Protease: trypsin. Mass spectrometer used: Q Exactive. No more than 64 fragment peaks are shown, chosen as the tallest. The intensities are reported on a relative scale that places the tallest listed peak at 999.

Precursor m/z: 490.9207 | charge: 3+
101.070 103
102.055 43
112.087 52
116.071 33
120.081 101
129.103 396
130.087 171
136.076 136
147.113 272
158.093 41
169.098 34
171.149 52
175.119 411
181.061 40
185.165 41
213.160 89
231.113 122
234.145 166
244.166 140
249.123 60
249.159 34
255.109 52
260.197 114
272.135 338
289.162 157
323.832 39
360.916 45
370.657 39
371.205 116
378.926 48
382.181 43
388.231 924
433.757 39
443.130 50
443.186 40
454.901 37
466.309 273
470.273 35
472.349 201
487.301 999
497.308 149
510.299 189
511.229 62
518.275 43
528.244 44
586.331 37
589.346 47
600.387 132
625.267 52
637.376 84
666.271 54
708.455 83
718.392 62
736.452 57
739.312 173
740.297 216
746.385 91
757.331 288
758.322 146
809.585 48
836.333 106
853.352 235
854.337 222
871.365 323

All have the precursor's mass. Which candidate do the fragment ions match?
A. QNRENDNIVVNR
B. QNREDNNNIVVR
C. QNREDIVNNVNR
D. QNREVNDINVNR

The answer is QNRENDNIVVNR, option A. Series b and y, matched ions: 8 for A, 5 for B, 4 for C and 4 for D.

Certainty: confident, 99%
Peak annotations: 101.07 -> a1, 102.06 -> immonium E, 112.09 -> immonium R-NH3, 158.09 -> y1-NH3, 175.12 -> y1, 185.17 -> internal-IV-CO, 213.16 -> internal-IV, 272.14 -> y2-NH3, 289.16 -> y2, 370.66 -> b6-NH3²⁺, 371.21 -> y3-NH3, 382.18 -> b3-NH3, 388.23 -> y3, 470.27 -> y4-NH3, 487.30 -> y4, 511.23 -> b4-NH3, 528.24 -> b4, 600.39 -> y5, 625.27 -> b5-NH3, 739.31 -> b6-H2O, 740.30 -> b6-NH3, 757.33 -> b6, 853.35 -> b7-H2O, 854.34 -> b7-NH3, 871.37 -> b7